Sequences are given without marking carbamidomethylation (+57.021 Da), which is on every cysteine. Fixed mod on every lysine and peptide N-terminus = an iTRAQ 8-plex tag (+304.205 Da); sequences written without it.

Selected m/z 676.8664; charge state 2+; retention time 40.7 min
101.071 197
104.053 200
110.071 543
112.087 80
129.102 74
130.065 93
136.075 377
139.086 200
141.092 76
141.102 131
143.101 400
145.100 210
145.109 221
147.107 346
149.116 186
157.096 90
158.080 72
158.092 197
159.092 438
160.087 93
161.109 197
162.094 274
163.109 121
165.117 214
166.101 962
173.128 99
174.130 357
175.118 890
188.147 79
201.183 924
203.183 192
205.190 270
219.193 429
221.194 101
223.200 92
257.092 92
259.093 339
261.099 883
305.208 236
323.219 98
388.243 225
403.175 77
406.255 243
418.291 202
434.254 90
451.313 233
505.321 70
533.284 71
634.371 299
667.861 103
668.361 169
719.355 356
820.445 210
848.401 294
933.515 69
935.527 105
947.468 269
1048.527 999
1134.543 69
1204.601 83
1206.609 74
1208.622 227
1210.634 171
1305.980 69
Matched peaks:
175.12 y(1)
533.28 y(4)
719.36 y(5)
848.40 y(6)
947.47 y(7)
406.26 b(1)
505.32 b(2)
634.37 b(3)
820.45 b(4)
933.52 b(5)
158.09 y(1)-NH3
403.18 y(3)-NH3
667.86 prec-H2O²⁺
668.36 prec-NH3²⁺
104.05 immonium M
112.09 immonium R-NH3
159.09 immonium W
305.21 whole tag
Top hit: TVEWLNMR
Confidence: very strong
Mods: only the fixed ones; Precursor mass error: -3.1 ppm; Explained intensity: 27%; Bonds covered: 6 of 7

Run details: Proteins were cut into peptides with trypsin. Measurements were performed with Q Exactive as the instrument.